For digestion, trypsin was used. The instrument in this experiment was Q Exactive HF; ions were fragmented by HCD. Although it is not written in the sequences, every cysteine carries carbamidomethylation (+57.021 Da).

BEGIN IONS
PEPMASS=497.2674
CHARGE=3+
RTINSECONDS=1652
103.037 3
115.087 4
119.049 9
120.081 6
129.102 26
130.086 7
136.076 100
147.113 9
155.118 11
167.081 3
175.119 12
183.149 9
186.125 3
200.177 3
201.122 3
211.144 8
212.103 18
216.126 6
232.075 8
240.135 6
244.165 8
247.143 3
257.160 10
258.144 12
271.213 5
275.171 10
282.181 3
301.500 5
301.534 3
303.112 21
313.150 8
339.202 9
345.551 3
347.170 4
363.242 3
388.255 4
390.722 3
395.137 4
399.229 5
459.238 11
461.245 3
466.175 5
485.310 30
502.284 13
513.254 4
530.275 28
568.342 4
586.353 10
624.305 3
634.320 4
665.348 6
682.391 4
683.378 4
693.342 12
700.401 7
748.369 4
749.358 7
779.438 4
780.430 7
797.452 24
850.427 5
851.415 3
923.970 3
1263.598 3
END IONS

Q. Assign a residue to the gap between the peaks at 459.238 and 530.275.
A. Delta = 71.037; match: alanine (A) (residue mass 71.037).

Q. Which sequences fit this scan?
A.
  KVACAYPNTPLQK: 0.99

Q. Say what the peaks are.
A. 129.102 = y1-H2O, 130.086 = y1-NH3, 136.076 = imm. Y, 147.113 = y1, 200.177 = a2, 211.144 = b2-NH3, 212.103 = int. PN, 232.075 = int. AC, 257.160 = y2-H2O, 258.144 = y2-NH3, 271.213 = a3, 275.171 = y2, 282.181 = b3-NH3, 303.112 = int. ACA, 313.150 = int. PNT, 339.202 = int. PLQ, 347.170 = b6++, 388.255 = y3, 395.137 = int. CAY, 399.229 = y7++, 459.238 = b4, 466.175 = int. ACAY, 485.310 = y4, 502.284 = a5, 513.254 = b5-NH3, 530.275 = b5, 568.342 = y5-H2O, 586.353 = y5, 665.348 = a6, 682.391 = y6-H2O, 683.378 = y6-NH3, 693.342 = b6, 700.401 = y6, 779.438 = y7-H2O, 780.430 = y7-NH3, 797.452 = y7

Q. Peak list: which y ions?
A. y1, y2, y3, y4, y5, y6 and y7.